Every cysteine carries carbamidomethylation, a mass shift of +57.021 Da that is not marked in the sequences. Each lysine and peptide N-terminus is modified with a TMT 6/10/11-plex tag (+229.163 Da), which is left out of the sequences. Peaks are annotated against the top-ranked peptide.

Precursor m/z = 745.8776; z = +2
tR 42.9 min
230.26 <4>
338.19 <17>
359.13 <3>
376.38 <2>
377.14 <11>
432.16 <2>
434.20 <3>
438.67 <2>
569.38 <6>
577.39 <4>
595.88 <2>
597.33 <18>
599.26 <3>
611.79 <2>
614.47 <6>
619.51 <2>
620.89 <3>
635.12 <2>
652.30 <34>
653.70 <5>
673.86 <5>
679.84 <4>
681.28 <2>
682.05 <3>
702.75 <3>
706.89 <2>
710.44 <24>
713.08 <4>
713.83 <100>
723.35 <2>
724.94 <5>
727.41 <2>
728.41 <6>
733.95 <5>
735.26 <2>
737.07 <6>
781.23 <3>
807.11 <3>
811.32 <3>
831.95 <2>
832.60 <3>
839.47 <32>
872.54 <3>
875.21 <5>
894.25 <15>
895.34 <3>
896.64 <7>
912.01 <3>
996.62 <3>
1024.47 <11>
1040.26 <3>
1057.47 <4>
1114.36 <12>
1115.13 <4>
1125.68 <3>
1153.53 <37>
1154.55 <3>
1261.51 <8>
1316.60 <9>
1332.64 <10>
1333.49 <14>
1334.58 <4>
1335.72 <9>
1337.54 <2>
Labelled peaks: y2 +YR = 338.19 | y5 +GQE = 652.30 | y6 +E = 781.23 | y7 +L = 894.25 | y8 +Y = 1057.47 | y9 +G = 1114.36 | b1 +F = 377.14 | b2 +G = 434.20 | b3 +Y = 597.33 | b4 +L = 710.44 | b5 +E = 839.47 | b7 +GQ = 1024.47 | b8 +E = 1153.53 | b9 +Y = 1316.60 | a3 = 569.38 | y7 M+1 = 895.34 | b8 M+1 = 1154.55
Assignment: FGYLEGQEYR - near certain
Mods: only the fixed ones | Chemical formula: C66[13C]4H100N15[15N]O20 | Monoisotopic mass: 1489.7404 Da | Bonds covered: 8 of 9 | Observed mass: 1489.741 Da | Order not fixed by the main ion series: G6-Q7

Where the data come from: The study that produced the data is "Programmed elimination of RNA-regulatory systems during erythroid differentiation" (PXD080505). Species listed for the study: Homo sapiens and Mus musculus. Recorded for this sample: material: sorted blood reticulocytes; method: TMT multiplexed, SPS-MS3 with FAIMS; fraction: BPRP fraction 06. Peptides were generated by digestion with trypsin. The data were collected using CID fragmentation. MS2 resolution: low (0.5 m/z tolerance).